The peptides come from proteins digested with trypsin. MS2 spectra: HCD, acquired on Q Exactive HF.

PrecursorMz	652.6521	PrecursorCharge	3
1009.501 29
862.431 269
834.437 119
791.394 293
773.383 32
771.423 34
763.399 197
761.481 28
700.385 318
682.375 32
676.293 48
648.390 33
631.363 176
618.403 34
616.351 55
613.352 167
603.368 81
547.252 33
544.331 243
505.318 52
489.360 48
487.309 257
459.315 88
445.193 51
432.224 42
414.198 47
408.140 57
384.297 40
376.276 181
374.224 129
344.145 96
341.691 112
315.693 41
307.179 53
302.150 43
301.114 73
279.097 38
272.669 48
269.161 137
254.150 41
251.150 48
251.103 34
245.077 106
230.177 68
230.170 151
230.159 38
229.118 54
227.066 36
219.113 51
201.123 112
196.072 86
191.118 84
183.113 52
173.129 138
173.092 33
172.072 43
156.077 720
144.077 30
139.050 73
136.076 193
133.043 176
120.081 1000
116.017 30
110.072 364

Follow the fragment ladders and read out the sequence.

The precursor is at m/z 652.6521, its charge is 3+, and its neutral mass is 1954.934 Da.

The y ions, taken from the C-terminus, build up from water plus a proton (19.018):
y1 156.077: +137.059 = H
y2 269.161: +113.084 = L/I
y3 432.224: +163.063 = Y
y4 547.252: +115.028 = D
y5 676.293: +129.041 = E
Step from the final y ion to the whole peptide (MH+): 1279.65 = a stretch of undetermined residues

Take a proton (1.007) as the start and read the b series from the N-terminus:
b2 374.224: +373.217 = a gap that could be G + S, after taking off the terminal +229.16
b3 487.309: +113.085 = L/I
b4 544.331: +57.022 = G
b5 631.363: +87.032 = S
b6 791.394: +160.031 = C(+57.02)
b7 862.431: +71.037 = A
b8 1009.501: +147.070 = F

From b 1009.501, y 676.293 and the neutral mass: 271.16 = a stretch of undetermined residues

That gives <373.217>LGSC[Carbamidomethyl]AF<271.16>EDYLH; these steps do not settle the rest. L stands for leucine or isoleucine, which have the same mass.

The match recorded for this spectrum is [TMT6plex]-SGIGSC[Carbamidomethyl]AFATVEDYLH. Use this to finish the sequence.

[TMT6plex]-SG weighs 373.216, for the gap of 373.217.
ATV weighs 271.153, for the gap of 271.16.
The peptide's calculated mass is 1954.930 Da.

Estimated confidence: 99%
Peak annotations:
* 110.072 = immonium H
* 120.081 = immonium F
* 133.043 = immonium C(cam)
* 136.076 = immonium Y
* 156.077 = y1
* 173.092 = int(AT)
* 173.129 = int(TV-CO)
* 183.113 = int(TV-H2O)
* 191.118 = int(AF-CO)
* 201.123 = int(TV)
* 219.113 = int(AF)
* 227.066 = int(ED-H2O)
* 229.118 = int(VE)
* 230.170 = whole tag
* 245.077 = int(ED)
* 251.103 = int(DY-CO)
* 251.150 = y2-H2O
* 269.161 = y2
* 279.097 = int(DY)
* 344.145 = int(VED)
* 374.224 = b2
* 408.140 = int(EDY)
* 432.224 = y3
* 445.193 = int(TVED)
* 459.315 = a3
* 487.309 = b3
* 544.331 = b4
* 547.252 = y4
* 603.368 = a5
* 613.352 = b5-H2O
* 631.363 = b5
* 676.293 = y5
* 763.399 = a6
* 773.383 = b6-H2O
* 791.394 = b6
* 834.437 = a7
* 862.431 = b7
* 1009.501 = b8